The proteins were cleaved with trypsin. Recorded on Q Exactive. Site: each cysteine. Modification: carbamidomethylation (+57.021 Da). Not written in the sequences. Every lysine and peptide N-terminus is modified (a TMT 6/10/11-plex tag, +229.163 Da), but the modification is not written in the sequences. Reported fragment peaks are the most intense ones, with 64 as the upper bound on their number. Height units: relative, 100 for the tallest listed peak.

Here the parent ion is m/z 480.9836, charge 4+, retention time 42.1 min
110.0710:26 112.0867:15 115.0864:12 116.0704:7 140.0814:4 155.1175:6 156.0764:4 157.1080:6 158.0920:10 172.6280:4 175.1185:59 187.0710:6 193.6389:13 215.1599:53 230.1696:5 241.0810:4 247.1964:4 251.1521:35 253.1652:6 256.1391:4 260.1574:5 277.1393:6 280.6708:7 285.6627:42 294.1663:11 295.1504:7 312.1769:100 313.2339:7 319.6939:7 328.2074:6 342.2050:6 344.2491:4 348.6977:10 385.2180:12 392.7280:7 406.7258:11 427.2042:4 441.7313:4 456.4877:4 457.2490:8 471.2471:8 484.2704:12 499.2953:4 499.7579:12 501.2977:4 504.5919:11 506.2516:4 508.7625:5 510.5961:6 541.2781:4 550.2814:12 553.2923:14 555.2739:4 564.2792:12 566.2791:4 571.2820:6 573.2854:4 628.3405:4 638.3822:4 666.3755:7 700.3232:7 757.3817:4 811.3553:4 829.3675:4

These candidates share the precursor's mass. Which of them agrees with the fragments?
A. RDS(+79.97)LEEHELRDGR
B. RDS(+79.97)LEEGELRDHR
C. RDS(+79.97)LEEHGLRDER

Pick B, RDS(+79.97)LEEGELRDHR. Matched ions (b and y): 6 for A, 9 for B and 6 for C.

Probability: 0.99
Annotated peaks:
mz,ion
175.1185,y1
312.1769,y2
427.2042,y3
348.6977,y5 2+
441.7313,y7 2+
506.2516,y8 2+
193.6389,b1 2+
501.2977,b2
251.1521,b2 2+
157.1080,y1-H2O
158.0920,y1-NH3
294.1663,y2-H2O
295.1504,y2-NH3
566.2791,y4-NH3
484.2704,b2-NH3
285.6627,b3-H3PO4 2+
342.2050,b4-H3PO4 2+
406.7258,b5-H3PO4 2+
471.2471,b6-H3PO4 2+
499.7579,b7-H3PO4 2+
564.2792,b8-H3PO4 2+
456.4877,prec-H3PO4 4+
187.0710,internal EG
385.2180,internal LRD
110.0710,immonium H
112.0867,immonium R-NH3
230.1696,cleaved tag